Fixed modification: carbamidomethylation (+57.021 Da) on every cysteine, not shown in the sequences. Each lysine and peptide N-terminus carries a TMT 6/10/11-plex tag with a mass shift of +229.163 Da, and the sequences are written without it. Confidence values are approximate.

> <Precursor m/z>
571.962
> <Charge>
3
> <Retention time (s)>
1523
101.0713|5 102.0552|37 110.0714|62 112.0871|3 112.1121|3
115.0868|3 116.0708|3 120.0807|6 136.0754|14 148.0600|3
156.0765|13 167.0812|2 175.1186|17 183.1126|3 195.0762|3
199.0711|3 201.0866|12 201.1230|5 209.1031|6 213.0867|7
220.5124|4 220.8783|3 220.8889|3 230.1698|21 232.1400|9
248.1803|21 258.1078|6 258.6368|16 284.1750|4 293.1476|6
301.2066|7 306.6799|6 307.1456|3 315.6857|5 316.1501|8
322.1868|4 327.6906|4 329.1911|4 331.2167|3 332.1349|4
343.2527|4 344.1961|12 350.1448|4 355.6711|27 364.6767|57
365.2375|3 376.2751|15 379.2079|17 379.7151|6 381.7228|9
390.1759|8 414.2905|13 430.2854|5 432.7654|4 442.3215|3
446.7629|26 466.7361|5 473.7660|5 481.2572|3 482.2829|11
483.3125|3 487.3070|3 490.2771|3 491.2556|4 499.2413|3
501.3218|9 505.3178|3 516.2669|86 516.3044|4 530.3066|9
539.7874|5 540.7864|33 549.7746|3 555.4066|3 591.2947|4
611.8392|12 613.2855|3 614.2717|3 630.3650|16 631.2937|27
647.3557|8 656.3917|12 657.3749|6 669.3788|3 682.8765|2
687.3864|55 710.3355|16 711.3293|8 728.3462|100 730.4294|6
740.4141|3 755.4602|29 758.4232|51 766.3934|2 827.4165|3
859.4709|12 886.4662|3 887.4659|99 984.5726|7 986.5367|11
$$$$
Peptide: ALSEGAEVPDHFGR
Confidence in the match: 0.99
Alternatives: none found
PTMs: only the fixed ones | Intensity explained: 68% | Bonds covered: 13 of 13 | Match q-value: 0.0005 | From protein: sulfate adenylyltransferase (sat, A0A6P1ZKR7) | Location: 383-396
Fragment matches: 102.0552 Imm-E, 110.0714 Imm-H, 112.0871 Imm-R-NH3, 120.0807 Imm-F, 175.1186 y1+, 183.1126 int LS-H2O, 201.0866 int AE, 201.1230 int LS, 213.0867 int PD, 230.1698 cleaved tag, 232.1400 y2+, 258.1078 int EGA, 258.6368 y4++, 301.2066 b1+, 307.1456 y5-H2O++, 316.1501 y5++, 350.1448 int PDH, 355.6711 y6-H2O++, 364.6767 y6++, 379.2079 y3+, 414.2905 b2+, 483.3125 b3-H2O+, 499.2413 y4-NH3+, 501.3218 b3+, 516.2669 y4+, 613.2855 y5-H2O+, 614.2717 y5-NH3+, 630.3650 b4+, 631.2937 y5+, 669.3788 b5-H2O+, 687.3864 b5+, 710.3355 y6-H2O+, 728.3462 y6+, 730.4294 a6+, 740.4141 b6-H2O+, 758.4232 b6+, 827.4165 y7+, 859.4709 a7+, 887.4659 b7+, 986.5367 b8+

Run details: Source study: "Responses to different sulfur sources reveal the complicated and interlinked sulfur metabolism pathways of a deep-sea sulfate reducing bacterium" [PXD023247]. This sample is of Oceanidesulfovibrio marinus origin. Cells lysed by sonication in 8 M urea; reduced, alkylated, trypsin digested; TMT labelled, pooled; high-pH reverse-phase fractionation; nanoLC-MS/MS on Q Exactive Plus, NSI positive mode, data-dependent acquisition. Recorded for this sample: run type: fraction series; strain: CS1; material: cells. Proteins were proteolysed with trypsin. Instrument and fragmentation method: Q Exactive Plus, HCD.